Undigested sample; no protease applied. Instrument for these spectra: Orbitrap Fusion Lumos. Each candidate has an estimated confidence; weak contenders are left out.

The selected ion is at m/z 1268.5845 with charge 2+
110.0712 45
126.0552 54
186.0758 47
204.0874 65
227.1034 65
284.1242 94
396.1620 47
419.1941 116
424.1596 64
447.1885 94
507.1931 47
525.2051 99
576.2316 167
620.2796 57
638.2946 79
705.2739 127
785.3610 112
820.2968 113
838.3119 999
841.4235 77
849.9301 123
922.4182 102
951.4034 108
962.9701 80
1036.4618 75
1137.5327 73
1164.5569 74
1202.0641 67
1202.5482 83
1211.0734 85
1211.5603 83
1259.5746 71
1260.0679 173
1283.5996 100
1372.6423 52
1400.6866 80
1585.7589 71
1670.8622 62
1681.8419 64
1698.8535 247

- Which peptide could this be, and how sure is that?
  DGNHTLFHNKHVNALPEGYEED, 99%

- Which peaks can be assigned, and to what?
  [(110.0712, "imm H"), (227.1034, "internal-PE"), (284.1242, "internal-PEG"), (396.1620, "a4"), (424.1596, "b4"), (447.1885, "internal-PEGY"), (507.1931, "b5-H2O"), (525.2051, "b5"), (576.2316, "internal-PEGYE"), (620.2796, "b6-H2O"), (638.2946, "b6"), (705.2739, "internal-PEGYEE"), (785.3610, "b7"), (820.2968, "y7-H2O"), (838.3119, "y7"), (841.4235, "b15-NH3^2"), (849.9301, "b15^2"), (922.4182, "b8"), (951.4034, "y8"), (962.9701, "b17^2"), (1036.4618, "b9"), (1137.5327, "b20^2"), (1164.5569, "b10"), (1202.0641, "b21^2"), (1202.5482, "y21-NH3^2"), (1211.0734, "y21^2"), (1259.5746, "precursor-H2O^2"), (1260.0679, "precursor-NH3^2"), (1283.5996, "b11-H2O"), (1400.6866, "b12"), (1585.7589, "b14"), (1670.8622, "a15"), (1698.8535, "b15")]